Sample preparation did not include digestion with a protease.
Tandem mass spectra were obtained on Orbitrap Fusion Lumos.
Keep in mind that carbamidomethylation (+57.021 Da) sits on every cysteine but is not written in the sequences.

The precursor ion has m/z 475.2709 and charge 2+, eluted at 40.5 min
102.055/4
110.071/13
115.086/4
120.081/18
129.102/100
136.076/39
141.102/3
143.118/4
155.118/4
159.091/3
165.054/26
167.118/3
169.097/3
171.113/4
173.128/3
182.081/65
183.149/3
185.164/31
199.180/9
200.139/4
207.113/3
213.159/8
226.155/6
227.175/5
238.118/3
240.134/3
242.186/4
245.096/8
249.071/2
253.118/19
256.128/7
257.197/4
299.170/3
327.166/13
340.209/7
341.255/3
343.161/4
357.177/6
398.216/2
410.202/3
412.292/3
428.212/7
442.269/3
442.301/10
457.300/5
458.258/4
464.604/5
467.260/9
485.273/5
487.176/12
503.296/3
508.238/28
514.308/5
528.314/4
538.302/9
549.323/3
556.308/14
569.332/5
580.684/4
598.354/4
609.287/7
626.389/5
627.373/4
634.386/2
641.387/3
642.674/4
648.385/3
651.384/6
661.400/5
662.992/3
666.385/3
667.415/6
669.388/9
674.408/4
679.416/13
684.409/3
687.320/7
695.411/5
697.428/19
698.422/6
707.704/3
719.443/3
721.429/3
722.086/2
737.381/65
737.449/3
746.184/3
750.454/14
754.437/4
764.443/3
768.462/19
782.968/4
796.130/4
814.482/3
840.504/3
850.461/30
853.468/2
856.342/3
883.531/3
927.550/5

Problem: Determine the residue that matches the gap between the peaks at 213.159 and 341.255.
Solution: A difference of 128.096 is observed; it matches lysine (K), residue mass 128.095.

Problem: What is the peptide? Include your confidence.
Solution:
1. VLKTPSAAY [99%]

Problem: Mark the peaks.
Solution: 136.076 (immonium Y), 182.081 (y1), 185.164 (a2), 213.159 (b2), 238.118 (int PSA-H2O), 242.186 (int LK), 253.118 (y2), 256.128 (int PSA), 327.166 (int PSAA), 340.209 (b7-H2O²⁺), 341.255 (b3), 357.177 (int TPSA), 442.301 (b4), 508.238 (y5), 609.287 (y6), 626.389 (b6), 679.416 (b7-H2O), 697.428 (b7), 737.381 (y7), 750.454 (b8-H2O), 768.462 (b8), 850.461 (y8)

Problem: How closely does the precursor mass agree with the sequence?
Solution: The m/z calculates to 475.2713, so the error is -0.8 ppm.